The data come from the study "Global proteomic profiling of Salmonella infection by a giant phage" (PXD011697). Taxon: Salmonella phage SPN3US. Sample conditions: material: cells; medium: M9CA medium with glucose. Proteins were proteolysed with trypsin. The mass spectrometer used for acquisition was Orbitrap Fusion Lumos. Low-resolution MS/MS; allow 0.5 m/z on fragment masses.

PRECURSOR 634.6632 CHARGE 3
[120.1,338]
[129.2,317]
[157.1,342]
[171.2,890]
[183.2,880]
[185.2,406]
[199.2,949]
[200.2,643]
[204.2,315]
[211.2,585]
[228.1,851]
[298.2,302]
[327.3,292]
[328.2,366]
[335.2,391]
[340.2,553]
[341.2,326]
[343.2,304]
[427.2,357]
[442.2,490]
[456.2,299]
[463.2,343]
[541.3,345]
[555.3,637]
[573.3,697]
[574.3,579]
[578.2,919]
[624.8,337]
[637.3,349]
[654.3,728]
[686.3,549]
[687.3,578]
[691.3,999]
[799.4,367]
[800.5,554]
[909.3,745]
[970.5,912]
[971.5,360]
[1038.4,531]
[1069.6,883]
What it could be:
1) LNIDVVPIESMIDQMGK (firm, 99%)
Chemical formula: C82H140N20O27S2
Theoretical neutral mass: 1900.9638 Da
Precursor mass error: +2.1 ppm
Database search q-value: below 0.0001
Observed mass: 1900.968 Da
Peak labels: y2+ at 204.2, y3+ at 335.2, y4+ at 463.2, y5+ at 578.2, y6+ at 691.3, y8+ at 909.3, y9+ at 1038.4, y11++ at 624.8, b2+ at 228.1, b4+ at 456.2, b5+ at 555.3, b6+ at 654.3, b10++ at 541.3